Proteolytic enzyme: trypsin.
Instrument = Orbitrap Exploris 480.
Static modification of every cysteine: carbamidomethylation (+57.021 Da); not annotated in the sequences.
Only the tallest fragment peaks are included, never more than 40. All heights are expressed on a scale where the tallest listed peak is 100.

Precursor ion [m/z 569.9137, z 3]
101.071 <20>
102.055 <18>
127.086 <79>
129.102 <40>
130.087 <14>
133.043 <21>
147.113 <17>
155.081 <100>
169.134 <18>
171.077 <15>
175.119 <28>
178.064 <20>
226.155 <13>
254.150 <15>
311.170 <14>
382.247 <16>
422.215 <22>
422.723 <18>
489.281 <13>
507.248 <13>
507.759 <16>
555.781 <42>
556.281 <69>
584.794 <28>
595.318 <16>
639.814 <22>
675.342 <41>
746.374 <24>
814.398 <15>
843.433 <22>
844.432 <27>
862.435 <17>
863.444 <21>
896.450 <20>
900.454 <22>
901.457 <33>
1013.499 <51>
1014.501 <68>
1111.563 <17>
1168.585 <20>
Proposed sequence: CCEDLEEGKDEPVK
Chance of being right: 60%
Labelled peaks: y1 = 147.113, y8 = 901.457, y1-18 = 129.102, y1-17 = 130.087, y9-17(2+) = 507.248, a1 = 133.043, immonium E = 102.055